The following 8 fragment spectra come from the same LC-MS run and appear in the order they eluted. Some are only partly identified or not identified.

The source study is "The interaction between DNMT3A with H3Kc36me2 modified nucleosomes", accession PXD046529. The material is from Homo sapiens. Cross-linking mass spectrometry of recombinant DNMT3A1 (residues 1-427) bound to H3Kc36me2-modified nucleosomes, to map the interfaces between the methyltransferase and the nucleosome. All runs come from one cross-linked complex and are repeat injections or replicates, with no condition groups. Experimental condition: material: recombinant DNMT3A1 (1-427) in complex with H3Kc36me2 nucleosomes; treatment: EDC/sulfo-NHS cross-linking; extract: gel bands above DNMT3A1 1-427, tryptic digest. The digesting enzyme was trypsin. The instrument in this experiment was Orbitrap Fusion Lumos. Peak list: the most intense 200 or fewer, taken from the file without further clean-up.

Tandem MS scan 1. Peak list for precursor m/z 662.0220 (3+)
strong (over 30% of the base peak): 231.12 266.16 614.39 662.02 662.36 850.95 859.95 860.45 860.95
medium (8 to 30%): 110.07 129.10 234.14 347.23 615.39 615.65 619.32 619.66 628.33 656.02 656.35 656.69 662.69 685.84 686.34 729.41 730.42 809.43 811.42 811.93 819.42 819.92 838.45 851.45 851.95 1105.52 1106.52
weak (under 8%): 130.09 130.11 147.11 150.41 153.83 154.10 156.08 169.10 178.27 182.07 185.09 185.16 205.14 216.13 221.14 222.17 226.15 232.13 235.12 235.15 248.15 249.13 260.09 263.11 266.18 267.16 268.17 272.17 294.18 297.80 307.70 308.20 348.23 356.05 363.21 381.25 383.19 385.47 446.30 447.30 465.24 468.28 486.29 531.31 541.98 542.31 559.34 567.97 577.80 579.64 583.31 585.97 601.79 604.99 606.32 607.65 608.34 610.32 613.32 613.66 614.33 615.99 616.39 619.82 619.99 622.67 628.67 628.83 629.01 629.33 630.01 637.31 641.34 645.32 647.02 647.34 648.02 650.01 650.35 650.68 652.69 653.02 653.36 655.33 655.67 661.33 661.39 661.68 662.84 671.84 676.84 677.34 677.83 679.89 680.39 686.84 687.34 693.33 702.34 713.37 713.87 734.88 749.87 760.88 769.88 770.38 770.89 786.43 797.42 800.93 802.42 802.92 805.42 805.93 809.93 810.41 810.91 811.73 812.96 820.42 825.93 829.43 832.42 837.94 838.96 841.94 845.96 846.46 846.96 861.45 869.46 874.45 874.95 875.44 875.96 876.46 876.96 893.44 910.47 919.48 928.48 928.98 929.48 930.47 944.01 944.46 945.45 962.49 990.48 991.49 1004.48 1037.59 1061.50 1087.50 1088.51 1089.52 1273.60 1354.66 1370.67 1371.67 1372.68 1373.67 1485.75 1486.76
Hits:
  KHPPVE(-18.01)SGDTPKDPAVISK, 0.35
  KHPPVES(-18.01)GDTPKDPAVISK, 0.30
  KHPPVESGDT(-18.01)PKDPAVISK, 0.15
  KHPPVESGD(-18.01)TPKDPAVISK, 0.10
From protein: DNA (cytosine-5)-methyltransferase 3A (DNMT3A, Q9Y6K1)
Species: Homo sapiens
Fragment annotation, taking the likeliest candidate: 110.07 imm. H, 129.10 y1-H2O, 130.09 y1-NH3, 130.11 y1-H2O M+1, 147.11 y1, 169.10 int PA, 216.13 y2-H2O, 226.15 int PK, 234.14 y2, 235.12 int HP, 235.15 y2 M+1, 248.15 b2-H2O, 249.13 b2-NH3, 260.09 int SGD, 266.16 b2, 267.16 b2 M+1, 268.17 int PAV, 294.18 int PPV, 307.70 y6²⁺, 308.20 y6²⁺ M+1, 347.23 y3, 348.23 y3 M+1, 363.21 b3, 381.25 int PAVI, 383.19 int DPAV, 446.30 y4, 447.30 y4 M+1, 468.28 int PAVIS, 559.34 b5, 608.34 int PKDPAV, 614.33 y12²⁺, 614.39 y6, 615.39 y6 M+1, 616.39 y6 M+2, 619.32 b12-H2O²⁺, 619.82 b12-H2O²⁺ M+1, 628.33 b12²⁺, 628.83 b12²⁺ M+1, 629.33 b12²⁺ M+2, 656.02 prec-H2O³⁺, 656.35 prec-H2O³⁺ M+1, 656.69 prec-H2O³⁺ M+2, 662.02 prec³⁺, 662.36 prec³⁺ M+1, 662.69 prec³⁺ M+2, 676.84 b13-H2O²⁺, 677.34 b13-H2O²⁺ M+1, 677.83 b13-H2O²⁺ M+2, 685.84 b13²⁺, 686.34 b13²⁺ M+1, 686.84 b13²⁺ M+2, 687.34 b13²⁺ M+3, 713.37 y14²⁺, 713.87 y14²⁺ M+1, 729.41 y7, 730.42 y7 M+1, 760.88 b15-H2O²⁺, 769.88 b15²⁺, 770.38 b15²⁺ M+1, 770.89 b15²⁺ M+2, 802.42 y16-H2O²⁺, 802.92 y16-H2O²⁺ M+1, 810.41 b16-H2O²⁺, 810.91 b16-H2O²⁺ M+1, 811.42 y16²⁺, 811.93 y16²⁺ M+1, 819.42 b16²⁺, 819.92 b16²⁺ M+1, 820.42 b16²⁺ M+2, 850.95 y17-H2O²⁺, 851.45 y17-H2O²⁺ M+1, 851.95 y17-H2O²⁺ M+2, 859.95 y17²⁺, 860.45 y17²⁺ M+1, 860.95 y17²⁺ M+2, 861.45 y17²⁺ M+3, 875.96 b17²⁺, 876.46 b17²⁺ M+1, 876.96 b17²⁺ M+2, 910.47 b18-H2O²⁺, 919.48 b18²⁺, 928.48 y18²⁺, 928.98 y18²⁺ M+1, 929.48 y18²⁺ M+2, 1370.67 b13, 1371.67 b13 M+1

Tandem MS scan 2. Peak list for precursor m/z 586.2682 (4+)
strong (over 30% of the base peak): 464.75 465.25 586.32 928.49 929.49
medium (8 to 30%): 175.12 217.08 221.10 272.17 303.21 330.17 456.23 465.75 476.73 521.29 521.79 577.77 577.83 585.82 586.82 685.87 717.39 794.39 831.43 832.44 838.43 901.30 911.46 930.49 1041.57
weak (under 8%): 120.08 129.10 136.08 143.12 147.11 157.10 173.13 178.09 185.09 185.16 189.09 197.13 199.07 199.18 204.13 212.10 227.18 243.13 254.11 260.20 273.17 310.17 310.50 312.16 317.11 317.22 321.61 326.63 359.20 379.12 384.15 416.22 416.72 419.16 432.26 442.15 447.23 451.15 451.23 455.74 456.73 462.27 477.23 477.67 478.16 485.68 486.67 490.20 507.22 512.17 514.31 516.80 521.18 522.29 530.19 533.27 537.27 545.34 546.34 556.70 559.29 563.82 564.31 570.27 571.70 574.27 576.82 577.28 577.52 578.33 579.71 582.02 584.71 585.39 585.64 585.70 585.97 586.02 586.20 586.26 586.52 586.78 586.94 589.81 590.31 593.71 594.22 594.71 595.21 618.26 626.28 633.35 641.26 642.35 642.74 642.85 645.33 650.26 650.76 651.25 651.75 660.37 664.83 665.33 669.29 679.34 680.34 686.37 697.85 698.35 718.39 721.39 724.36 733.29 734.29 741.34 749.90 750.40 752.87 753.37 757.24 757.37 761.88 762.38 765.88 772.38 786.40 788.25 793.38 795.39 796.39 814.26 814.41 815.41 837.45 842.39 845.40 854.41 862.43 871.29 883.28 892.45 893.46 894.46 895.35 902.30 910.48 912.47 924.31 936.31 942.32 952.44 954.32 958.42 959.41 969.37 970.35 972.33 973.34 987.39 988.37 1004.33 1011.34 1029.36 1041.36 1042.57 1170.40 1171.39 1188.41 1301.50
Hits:
  SPSM(+15.99)AQDSGASELLPNGDLEKR with an aluminium ion in place of three protons (+23.958 Da); the site is not settled, 0.90
From protein: DNA (cytosine-5)-methyltransferase 3A (DNMT3A, Q9Y6K1)
Species: Homo sapiens
Fragment annotation: 157.10 a2, 175.12 y1, 185.09 b2, 189.09 int SE-CO, 199.07 int SE-H2O, 199.18 int LL-CO, 212.10 int PN, 217.08 int SE, 227.18 int LL, 243.13 int EL, 254.11 b3-H2O, 303.21 y2, 310.17 y8³⁺, 310.50 y8³⁺ M+1, 312.16 int SEL-H2O, 330.17 int SEL, 359.20 y6²⁺, 384.15 int PNGD, 416.22 y7²⁺, 416.72 y7²⁺ M+1, 419.16 b4, 432.26 y3, 455.74 y8-H2O²⁺, 456.23 y8-NH3²⁺, 456.73 y8-NH3²⁺ M+1, 464.75 y8²⁺, 465.25 y8²⁺ M+1, 465.75 y8²⁺ M+2, 490.20 b5, 521.29 y9²⁺, 521.79 y9²⁺ M+1, 522.29 y9²⁺ M+2, 545.34 y4, 546.34 y4 M+1, 570.27 prec-CH4SO⁴⁺, 577.83 y10²⁺, 578.33 y10²⁺ M+1, 618.26 b6, 626.28 int PNGDLE, 633.35 y11-H2O²⁺, 642.35 y11²⁺, 642.85 y11²⁺ M+1, 660.37 y5, 685.87 y12²⁺, 686.37 y12²⁺ M+1, 717.39 y6, 718.39 y6 M+1, 721.39 y13²⁺, 749.90 y14²⁺, 750.40 y14²⁺ M+1, 757.24 b7, 814.41 y7-NH3, 815.41 y7-NH3 M+1, 831.43 y7, 832.44 y7 M+1, 883.28 b9-H2O, 901.30 b9, 902.30 b9 M+1, 910.48 y8-H2O, 911.46 y8-NH3, 912.47 y8-NH3 M+1, 928.49 y8, 929.49 y8 M+1, 930.49 y8 M+2, 954.32 b10-H2O, 972.33 b10, 973.34 b10 M+1, 1041.36 b11-H2O, 1041.57 y9, 1042.57 y9 M+1, 1170.40 b12-H2O, 1188.41 b12, 1301.50 b13

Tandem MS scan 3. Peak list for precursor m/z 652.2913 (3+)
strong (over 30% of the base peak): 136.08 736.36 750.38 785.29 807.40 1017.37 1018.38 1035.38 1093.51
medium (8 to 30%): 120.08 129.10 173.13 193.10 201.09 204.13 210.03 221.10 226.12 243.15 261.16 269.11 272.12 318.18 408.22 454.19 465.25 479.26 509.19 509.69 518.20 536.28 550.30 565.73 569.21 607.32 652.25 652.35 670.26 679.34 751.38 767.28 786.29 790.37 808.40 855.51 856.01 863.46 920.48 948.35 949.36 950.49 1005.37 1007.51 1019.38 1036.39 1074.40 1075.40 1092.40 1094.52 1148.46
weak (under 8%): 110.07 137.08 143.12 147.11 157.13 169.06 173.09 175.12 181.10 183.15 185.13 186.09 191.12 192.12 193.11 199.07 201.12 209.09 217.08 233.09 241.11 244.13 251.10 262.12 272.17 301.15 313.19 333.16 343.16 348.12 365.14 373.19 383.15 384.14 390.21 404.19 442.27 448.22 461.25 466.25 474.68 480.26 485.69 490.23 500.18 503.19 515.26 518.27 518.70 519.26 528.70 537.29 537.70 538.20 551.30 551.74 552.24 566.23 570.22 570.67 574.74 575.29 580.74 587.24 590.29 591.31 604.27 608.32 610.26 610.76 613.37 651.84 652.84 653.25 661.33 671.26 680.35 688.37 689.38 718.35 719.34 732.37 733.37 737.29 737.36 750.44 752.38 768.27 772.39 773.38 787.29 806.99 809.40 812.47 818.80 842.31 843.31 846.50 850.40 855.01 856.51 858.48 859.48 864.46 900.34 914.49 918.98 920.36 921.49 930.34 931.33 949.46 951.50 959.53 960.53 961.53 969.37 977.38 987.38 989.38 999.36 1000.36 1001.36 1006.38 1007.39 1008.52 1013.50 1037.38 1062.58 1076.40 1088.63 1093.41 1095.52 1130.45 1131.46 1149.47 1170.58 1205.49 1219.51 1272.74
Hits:
  HMNADTDYSIAE(+57.02)AAFNK, 0.45
Fragment annotation: 110.07 imm. H, 120.08 imm. F, 129.10 y1-H2O, 136.08 imm. Y, 137.08 imm. Y M+1, 147.11 y1, 157.13 int IA-CO, 173.13 int SI-CO, 185.13 int IA, 186.09 int NA, 199.07 int DT-H2O, 201.12 int SI, 217.08 int DT, 233.09 int YS-H2O, 241.11 a2, 243.15 y2-H2O, 244.13 y2-NH3, 251.10 int YS, 261.16 y2, 262.12 int FN, 269.11 b2, 333.16 int AFN, 365.14 b3-H2O, 383.15 b3, 384.14 b7-H2O²⁺, 390.21 y3-H2O, 404.19 int AAFN, 408.22 y3, 454.19 b4, 461.25 y4-H2O, 474.68 b8²⁺, 479.26 y4, 480.26 y4 M+1, 509.19 b9-H2O²⁺, 509.69 b9-H2O²⁺ M+1, 518.20 b9²⁺, 518.70 b9²⁺ M+1, 550.30 y5, 551.30 y5 M+1, 565.73 b10-H2O²⁺, 566.23 b10-H2O²⁺ M+1, 569.21 b5, 570.22 b5 M+1, 574.74 b10²⁺, 610.26 b11²⁺, 610.76 b11²⁺ M+1, 670.26 b6, 671.26 b6 M+1, 718.35 y6-H2O, 719.34 y6-NH3, 736.36 y6, 737.36 y6 M+1, 767.28 b7-H2O, 768.27 b7-H2O M+1, 785.29 b7, 786.29 b7 M+1, 787.29 b7 M+2, 790.37 y7-NH3, 807.40 y7, 808.40 y7 M+1, 809.40 y7 M+2, 920.36 a8, 920.48 y8, 921.49 y8 M+1, 930.34 b8-H2O, 931.33 b8-NH3, 948.35 b8, 949.36 b8 M+1, 1007.39 a9, 1007.51 y9, 1008.52 y9 M+1, 1017.37 b9-H2O, 1018.38 b9-H2O M+1, 1019.38 b9-H2O M+2, 1035.38 b9, 1036.39 b9 M+1, 1037.38 b9 M+2, 1130.45 b10-H2O, 1131.46 b10-H2O M+1, 1148.46 b10, 1149.47 b10 M+1, 1170.58 y10, 1219.51 b11

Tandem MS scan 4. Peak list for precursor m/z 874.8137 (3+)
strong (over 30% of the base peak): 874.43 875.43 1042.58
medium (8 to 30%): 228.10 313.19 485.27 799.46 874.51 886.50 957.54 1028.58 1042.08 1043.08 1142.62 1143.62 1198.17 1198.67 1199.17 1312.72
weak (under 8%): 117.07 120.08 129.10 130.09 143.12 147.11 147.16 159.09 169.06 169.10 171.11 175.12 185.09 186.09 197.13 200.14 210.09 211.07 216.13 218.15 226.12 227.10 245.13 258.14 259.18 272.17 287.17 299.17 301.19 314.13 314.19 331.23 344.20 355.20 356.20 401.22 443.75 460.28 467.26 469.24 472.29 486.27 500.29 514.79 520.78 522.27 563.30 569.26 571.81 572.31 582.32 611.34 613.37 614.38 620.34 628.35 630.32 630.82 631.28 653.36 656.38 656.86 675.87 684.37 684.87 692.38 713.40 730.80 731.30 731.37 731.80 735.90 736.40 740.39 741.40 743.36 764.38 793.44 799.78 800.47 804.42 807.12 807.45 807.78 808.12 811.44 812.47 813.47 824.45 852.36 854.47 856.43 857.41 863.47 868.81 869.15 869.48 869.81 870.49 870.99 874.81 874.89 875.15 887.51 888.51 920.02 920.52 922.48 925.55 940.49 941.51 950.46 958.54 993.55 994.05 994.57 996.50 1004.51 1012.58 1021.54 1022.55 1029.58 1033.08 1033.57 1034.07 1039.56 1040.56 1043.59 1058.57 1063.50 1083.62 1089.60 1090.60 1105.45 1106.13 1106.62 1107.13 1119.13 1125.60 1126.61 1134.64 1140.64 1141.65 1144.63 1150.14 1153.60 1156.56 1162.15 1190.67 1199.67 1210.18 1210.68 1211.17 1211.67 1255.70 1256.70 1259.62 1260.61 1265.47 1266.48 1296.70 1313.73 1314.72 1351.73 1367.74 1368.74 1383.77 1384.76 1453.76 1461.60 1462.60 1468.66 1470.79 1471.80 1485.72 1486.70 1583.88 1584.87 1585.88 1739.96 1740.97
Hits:
  (+42.01)-GQPSKPFVGVLSAGINAASPNKELAK, 0.85
Matched intensity: 58%
From protein: Maltose/maltodextrin-binding periplasmic protein (malE, P0AEX9)
Species: Escherichia coli
Fragment annotation: 120.08 imm. F, 129.10 y1-H2O, 130.09 y1-NH3, 143.12 int GI-CO, 147.11 y1, 171.11 int GI, 185.09 int PS, 186.09 int NA, 200.14 y2-H2O, 210.09 b2-H2O, 211.07 b2-NH3, 216.13 int SK, 218.15 y2, 226.12 int QP, 228.10 b2, 245.13 int PF, 258.14 int KE, 299.17 int INA, 313.19 int PSK, 314.19 int PSK M+1, 331.23 y3, 344.20 int PFV, 401.22 int PFVG, 443.75 y8²⁺, 460.28 y4, 469.24 int PNKE, 472.29 int KPFV, 485.27 int NKEL, 486.27 int NKEL M+1, 500.29 int PFVGV, 514.79 y10²⁺, 522.27 b5-H2O, 563.30 y11-NH3²⁺, 571.81 y11²⁺, 572.31 y11²⁺ M+1, 582.32 int PNKEL, 611.34 b12-H2O²⁺, 613.37 int PFVGVL, 614.38 int PFVGVL M+1, 620.34 b12²⁺, 628.35 y12²⁺, 653.36 int PNKELA, 656.38 int PSKPFV, 656.86 y13²⁺, 684.37 b14²⁺, 684.87 b14²⁺ M+1, 692.38 y14²⁺, 735.90 y15²⁺, 736.40 y15²⁺ M+1, 799.46 y7, 800.47 y7 M+1, 824.45 b17-H2O²⁺, 868.81 prec-H2O³⁺, 869.15 prec-H2O³⁺ M+1, 869.48 prec-H2O³⁺ M+2, 869.81 prec-H2O³⁺ M+3, 870.49 y18²⁺, 870.99 y18²⁺ M+1, 874.81 prec³⁺, 875.15 prec³⁺ M+1, 886.50 y8, 887.51 y8 M+1, 888.51 y8 M+2, 920.02 y19²⁺, 920.52 y19²⁺ M+1, 922.48 b9-H2O, 940.49 b9, 957.54 y9, 958.54 y9 M+1, 993.55 y20²⁺, 994.05 y20²⁺ M+1, 994.57 y20²⁺ M+2, 1021.54 b10-H2O, 1022.55 b10-H2O M+1, 1028.58 y10, 1029.58 y10 M+1, 1033.08 y21-H2O²⁺, 1033.57 y21-NH3²⁺, 1034.07 y21-NH3²⁺ M+1, 1039.56 b10, 1040.56 b10 M+1, 1042.08 y21²⁺, 1042.58 y21²⁺ M+1, 1043.08 y21²⁺ M+2, 1043.59 y21²⁺ M+3, 1106.13 y22²⁺, 1106.62 y22²⁺ M+1, 1107.13 y22²⁺ M+2, 1125.60 y11-NH3, 1134.64 b11-H2O, 1140.64 y23-H2O²⁺, 1142.62 y11, 1143.62 y11 M+1, 1198.17 y24²⁺, 1198.67 y24²⁺ M+1, 1199.17 y24²⁺ M+2, 1199.67 y24²⁺ M+3, 1255.70 y12, 1256.70 y12 M+1, 1312.72 y13, 1313.73 y13 M+1, 1314.72 y13 M+2, 1367.74 b14, 1368.74 b14 M+1, 1383.77 y14, 1384.76 y14 M+1, 1453.76 y15-NH3, 1470.79 y15, 1471.80 y15 M+1, 1583.88 y16, 1584.87 y16 M+1, 1585.88 y16 M+2, 1739.96 y18, 1740.97 y18 M+1

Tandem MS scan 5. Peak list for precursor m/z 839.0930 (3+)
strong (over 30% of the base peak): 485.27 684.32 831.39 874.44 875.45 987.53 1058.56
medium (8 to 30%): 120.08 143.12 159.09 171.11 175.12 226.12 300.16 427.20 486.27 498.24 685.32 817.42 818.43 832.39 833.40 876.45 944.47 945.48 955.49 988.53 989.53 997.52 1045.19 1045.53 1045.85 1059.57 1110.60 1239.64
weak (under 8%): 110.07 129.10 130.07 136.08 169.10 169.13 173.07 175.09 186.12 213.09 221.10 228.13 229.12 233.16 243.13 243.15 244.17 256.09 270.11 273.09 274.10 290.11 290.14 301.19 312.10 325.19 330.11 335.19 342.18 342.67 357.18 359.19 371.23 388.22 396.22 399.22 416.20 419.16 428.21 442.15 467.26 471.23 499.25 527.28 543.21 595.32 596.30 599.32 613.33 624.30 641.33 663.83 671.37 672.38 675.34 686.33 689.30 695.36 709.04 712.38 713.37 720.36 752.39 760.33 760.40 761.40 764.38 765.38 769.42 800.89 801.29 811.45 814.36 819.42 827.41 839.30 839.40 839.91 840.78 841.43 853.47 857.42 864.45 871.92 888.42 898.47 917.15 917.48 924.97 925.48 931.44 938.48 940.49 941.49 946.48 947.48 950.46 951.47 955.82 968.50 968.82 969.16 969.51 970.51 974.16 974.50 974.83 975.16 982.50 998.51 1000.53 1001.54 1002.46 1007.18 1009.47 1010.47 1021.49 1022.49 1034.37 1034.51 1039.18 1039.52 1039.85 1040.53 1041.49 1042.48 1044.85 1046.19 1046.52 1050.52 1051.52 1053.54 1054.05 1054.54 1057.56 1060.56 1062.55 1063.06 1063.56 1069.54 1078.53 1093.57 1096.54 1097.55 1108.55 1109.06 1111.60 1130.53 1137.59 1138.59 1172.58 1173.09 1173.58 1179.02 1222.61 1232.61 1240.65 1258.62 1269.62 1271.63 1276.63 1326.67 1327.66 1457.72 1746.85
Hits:
  AVEVQNKPMIEW(+31.99)ALGGFQPSGPK, 0.90
Matched intensity: 48%
From protein: DNA (cytosine-5)-methyltransferase 3A (DNMT3A, Q9Y6K1)
Species: Homo sapiens
Fragment annotation: 120.08 imm. F, 129.10 y1-H2O, 143.12 a2, 159.09 imm. W, 171.11 b2, 226.12 int QP, 228.13 int VQ, 229.12 int VE, 243.13 int IE, 243.15 int NK, 244.17 y2, 290.11 int W(+31.99)A, 300.16 b3, 301.19 y3, 342.18 int PMI, 357.18 int EVQ, 371.23 a4, 388.22 y4, 399.22 b4, 419.16 int EW(+31.99)A, 467.26 y5-H2O, 471.23 int PMIE, 485.27 y5, 486.27 y5 M+1, 527.28 b5, 595.32 y6-H2O, 596.30 y6-NH3, 613.33 y6, 624.30 b6-NH3, 641.33 b6, 689.30 int PMIEW(+31.99), 720.36 b12-H2O²⁺, 752.39 b7-NH3, 760.33 int PMIEW(+31.99)A, 760.40 y7, 761.40 y7 M+1, 769.42 b7, 817.42 y8, 818.43 y8 M+1, 819.42 y8 M+2, 874.44 y9, 875.45 y9 M+1, 876.45 y9 M+2, 969.51 y10-H2O, 970.51 y10-H2O M+1, 987.53 y10, 988.53 y10 M+1, 989.53 y10 M+2, 997.52 b9, 1050.52 y19-NH3²⁺, 1058.56 y11, 1059.57 y11 M+1, 1093.57 b10-NH3, 1110.60 b10, 1111.60 b10 M+1, 1222.61 y22²⁺, 1239.64 b11, 1240.65 b11 M+1, 1258.62 y12-H2O, 1276.63 y12, 1457.72 b12, 1746.85 y16

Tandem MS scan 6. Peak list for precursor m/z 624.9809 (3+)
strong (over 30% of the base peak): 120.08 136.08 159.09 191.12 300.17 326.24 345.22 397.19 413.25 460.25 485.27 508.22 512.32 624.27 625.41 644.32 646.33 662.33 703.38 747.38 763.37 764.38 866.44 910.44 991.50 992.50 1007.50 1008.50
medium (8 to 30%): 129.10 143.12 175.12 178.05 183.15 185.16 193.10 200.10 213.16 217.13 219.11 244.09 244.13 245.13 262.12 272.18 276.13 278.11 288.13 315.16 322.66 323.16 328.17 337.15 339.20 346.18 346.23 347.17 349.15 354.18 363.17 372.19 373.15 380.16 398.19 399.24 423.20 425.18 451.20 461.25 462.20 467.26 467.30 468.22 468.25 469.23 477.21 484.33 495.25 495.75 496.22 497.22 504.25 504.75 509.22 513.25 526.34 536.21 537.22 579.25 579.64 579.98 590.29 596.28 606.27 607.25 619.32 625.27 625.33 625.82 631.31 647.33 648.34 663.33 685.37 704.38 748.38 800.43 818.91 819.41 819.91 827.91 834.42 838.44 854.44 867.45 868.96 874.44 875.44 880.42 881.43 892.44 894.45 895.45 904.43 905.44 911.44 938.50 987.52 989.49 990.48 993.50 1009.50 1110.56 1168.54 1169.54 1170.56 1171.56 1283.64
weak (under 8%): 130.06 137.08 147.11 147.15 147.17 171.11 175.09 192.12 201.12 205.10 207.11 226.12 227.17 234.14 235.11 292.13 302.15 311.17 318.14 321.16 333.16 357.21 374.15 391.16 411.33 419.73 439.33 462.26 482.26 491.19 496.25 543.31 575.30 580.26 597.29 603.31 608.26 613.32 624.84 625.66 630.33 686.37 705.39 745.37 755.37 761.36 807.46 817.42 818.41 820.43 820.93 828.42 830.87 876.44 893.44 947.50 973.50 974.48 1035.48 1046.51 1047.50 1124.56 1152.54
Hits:
  AFQDKLYPFTW(+15.99)DAVR, 0.75
Fragment annotation: 120.08 imm. F, 136.08 imm. Y, 137.08 imm. Y M+1, 143.12 int AV-CO, 159.09 imm. W, 171.11 int AV, 175.12 y1, 191.12 a2, 192.12 a2 M+1, 217.13 int PF-CO, 219.11 b2, 244.09 int QD, 244.13 int DK, 245.13 int PF, 276.13 int FQ, 322.66 y5-H2O²⁺, 323.16 y5-H2O²⁺ M+1, 328.17 int PFT-H2O, 345.22 y3, 346.18 int PFT, 346.23 y3 M+1, 347.17 b3, 357.21 int DKL, 372.19 int QDK, 391.16 int FQD, 451.20 int FTW(+15.99), 460.25 y4, 461.25 y4 M+1, 462.20 b4, 462.26 y4 M+2, 482.26 b8²⁺, 485.27 int QDKL, 495.25 y8-H2O²⁺, 495.75 y8-H2O²⁺ M+1, 496.25 y8-H2O²⁺ M+2, 504.25 y8²⁺, 504.75 y8²⁺ M+1, 590.29 b5, 644.32 y5-H2O, 662.33 y5, 663.33 y5 M+1, 685.37 b6-H2O, 686.37 b6-H2O M+1, 703.38 b6, 704.38 b6 M+1, 705.39 b6 M+2, 745.37 y6-H2O, 755.37 y12-NH3²⁺, 763.37 y6, 764.38 y6 M+1, 818.91 y13-H2O²⁺, 819.41 y13-H2O²⁺ M+1, 819.91 y13-H2O²⁺ M+2, 827.91 y13²⁺, 838.44 a7, 866.44 b7, 867.45 b7 M+1, 892.44 y7-H2O, 893.44 y7-H2O M+1, 910.44 y7, 911.44 y7 M+1, 989.49 y8-H2O, 990.48 y8-H2O M+1, 1007.50 y8, 1008.50 y8 M+1, 1009.50 y8 M+2, 1110.56 b9, 1152.54 y9-H2O, 1170.56 y9, 1171.56 y9 M+1, 1283.64 y10

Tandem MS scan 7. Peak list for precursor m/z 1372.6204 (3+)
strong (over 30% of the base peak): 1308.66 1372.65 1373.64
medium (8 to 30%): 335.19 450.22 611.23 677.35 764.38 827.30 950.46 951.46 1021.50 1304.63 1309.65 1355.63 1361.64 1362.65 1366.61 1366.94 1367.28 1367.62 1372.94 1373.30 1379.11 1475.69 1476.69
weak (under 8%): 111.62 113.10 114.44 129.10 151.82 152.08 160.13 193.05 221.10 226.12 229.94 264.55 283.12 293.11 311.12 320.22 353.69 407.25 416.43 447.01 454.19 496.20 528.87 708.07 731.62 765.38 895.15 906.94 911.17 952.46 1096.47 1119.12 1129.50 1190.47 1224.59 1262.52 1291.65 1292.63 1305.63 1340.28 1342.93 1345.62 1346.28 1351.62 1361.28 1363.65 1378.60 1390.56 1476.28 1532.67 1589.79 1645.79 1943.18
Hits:
  (+42.01)-HMNADTDYSIAEAAFNKGETAM(+15.99)TINGPWAWSNIDTSK, 0.35
Fragment annotation: 129.10 y1-H2O, 152.08 a1, 283.12 a2, 293.11 b2-H2O, 311.12 b2, 335.19 y3, 450.22 y4, 496.20 b4, 611.23 b5, 677.35 y6, 764.38 y7, 765.38 y7 M+1, 827.30 b7, 950.46 y8, 951.46 y8 M+1, 952.46 y8 M+2, 1021.50 y9, 1096.47 b20-NH3²⁺, 1190.47 b10, 1304.63 y11, 1305.63 y11 M+1, 1361.64 y12, 1362.65 y12 M+1, 1363.65 y12 M+2, 1366.61 prec-H2O³⁺, 1366.94 prec-H2O³⁺ M+1, 1367.28 prec-H2O³⁺ M+2, 1367.62 prec-H2O³⁺ M+3, 1390.56 b12, 1475.69 y13, 1476.69 y13 M+1

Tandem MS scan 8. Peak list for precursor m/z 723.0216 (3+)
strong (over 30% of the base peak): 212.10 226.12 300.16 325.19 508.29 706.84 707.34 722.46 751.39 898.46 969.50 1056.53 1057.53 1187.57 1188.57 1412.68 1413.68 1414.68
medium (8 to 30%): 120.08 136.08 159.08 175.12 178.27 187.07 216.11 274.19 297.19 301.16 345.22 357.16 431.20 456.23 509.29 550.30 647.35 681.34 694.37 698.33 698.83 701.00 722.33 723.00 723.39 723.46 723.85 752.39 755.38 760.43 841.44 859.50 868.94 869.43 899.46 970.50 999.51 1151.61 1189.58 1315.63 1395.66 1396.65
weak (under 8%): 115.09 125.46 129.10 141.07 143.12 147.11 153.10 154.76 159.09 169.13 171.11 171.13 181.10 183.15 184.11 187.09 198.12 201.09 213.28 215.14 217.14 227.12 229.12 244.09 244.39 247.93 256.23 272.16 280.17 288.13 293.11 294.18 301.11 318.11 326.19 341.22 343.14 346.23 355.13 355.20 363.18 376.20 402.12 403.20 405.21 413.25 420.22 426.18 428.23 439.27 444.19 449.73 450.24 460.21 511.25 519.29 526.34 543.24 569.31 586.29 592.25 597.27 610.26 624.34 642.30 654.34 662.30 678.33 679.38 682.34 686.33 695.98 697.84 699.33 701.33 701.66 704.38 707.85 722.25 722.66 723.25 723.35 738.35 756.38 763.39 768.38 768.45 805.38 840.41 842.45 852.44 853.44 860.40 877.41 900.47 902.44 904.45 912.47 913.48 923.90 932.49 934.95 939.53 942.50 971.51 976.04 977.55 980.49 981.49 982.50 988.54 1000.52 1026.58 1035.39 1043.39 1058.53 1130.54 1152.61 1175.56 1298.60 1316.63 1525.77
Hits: unknown